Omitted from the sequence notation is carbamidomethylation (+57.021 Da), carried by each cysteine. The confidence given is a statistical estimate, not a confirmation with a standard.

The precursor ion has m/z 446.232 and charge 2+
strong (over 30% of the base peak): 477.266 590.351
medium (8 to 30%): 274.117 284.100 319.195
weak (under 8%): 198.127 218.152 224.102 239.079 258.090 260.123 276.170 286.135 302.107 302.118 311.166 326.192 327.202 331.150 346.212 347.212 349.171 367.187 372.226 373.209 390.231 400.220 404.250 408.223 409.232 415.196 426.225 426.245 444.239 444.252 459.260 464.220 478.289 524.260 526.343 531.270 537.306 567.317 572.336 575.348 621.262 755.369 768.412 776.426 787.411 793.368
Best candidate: DWLSATAK
Posterior probability: 0.99
Close rivals: none
Chemical formula: C40H62N10O13
Protein match: SusC-like TonB-dependent receptor (Fjoh_0403, A5FMY7)
Residues: 513-520
Precursor neutral mass: 890.449 Da
Stretches of unproven order: A7-K8
Marked peaks:
218.15	y2
319.20	y3
390.23	y4
477.27	y5
590.35	y6
776.43	y7
302.12	b2
415.20	b3
372.23	y4-H2O
373.21	y4-NH3
459.26	y5-H2O
572.34	y6-H2O
284.10	b2-H2O
274.12	a2
260.12	int SAT

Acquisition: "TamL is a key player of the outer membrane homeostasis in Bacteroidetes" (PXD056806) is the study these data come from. The origin of the sample is Flavobacterium johnsoniae. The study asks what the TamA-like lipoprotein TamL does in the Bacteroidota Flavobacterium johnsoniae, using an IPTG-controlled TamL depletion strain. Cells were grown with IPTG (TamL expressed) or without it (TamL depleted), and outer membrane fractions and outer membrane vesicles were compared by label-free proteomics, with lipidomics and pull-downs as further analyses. Sample conditions: medium: CYE medium. The proteins were cleaved with trypsin. Run on timsTOF Pro.